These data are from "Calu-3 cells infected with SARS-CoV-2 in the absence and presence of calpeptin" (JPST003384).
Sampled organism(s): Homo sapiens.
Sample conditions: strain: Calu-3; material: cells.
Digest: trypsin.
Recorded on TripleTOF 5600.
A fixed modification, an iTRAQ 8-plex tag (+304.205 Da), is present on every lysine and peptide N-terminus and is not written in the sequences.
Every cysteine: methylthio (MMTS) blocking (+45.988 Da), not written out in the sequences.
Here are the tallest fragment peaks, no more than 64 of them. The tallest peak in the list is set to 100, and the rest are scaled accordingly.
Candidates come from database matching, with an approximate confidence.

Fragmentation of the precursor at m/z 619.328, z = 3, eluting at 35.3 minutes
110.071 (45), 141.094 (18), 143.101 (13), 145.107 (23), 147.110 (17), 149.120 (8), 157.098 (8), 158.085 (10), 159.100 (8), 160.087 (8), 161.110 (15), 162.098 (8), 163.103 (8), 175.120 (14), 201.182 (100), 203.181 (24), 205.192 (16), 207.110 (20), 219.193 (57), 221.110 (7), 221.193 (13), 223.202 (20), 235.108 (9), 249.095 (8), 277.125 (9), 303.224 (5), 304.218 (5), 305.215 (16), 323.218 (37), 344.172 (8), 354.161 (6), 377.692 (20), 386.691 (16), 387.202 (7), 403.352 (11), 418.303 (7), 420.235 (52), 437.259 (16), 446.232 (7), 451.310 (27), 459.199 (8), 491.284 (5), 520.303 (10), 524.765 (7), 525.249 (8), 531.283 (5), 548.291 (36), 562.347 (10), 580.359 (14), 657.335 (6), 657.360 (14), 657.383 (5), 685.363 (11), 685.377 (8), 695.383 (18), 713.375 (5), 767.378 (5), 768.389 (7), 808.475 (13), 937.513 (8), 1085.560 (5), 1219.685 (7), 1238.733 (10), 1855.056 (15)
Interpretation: DQHSFELDEK (prob. 0.99)
PTMs: only the fixed ones | Elemental formula: C67[13C]14H126N20[15N]2O27 | Bond coverage: 9 of 9 | From protein: Atlastin-3 (ATL3, Q6DD88) | Position in protein: 35-44 | Organism: Homo sapiens
Labelled peaks: 110.071 Imm-H, 377.692 b4-H2O 2+, 386.691 b4 2+, 420.235 b1, 451.310 y1, 520.303 a2, 548.291 b2, 562.347 y2-H2O, 580.359 y2, 657.360 a3, 685.363 b3, 695.383 y3, 808.475 y4, 937.513 y5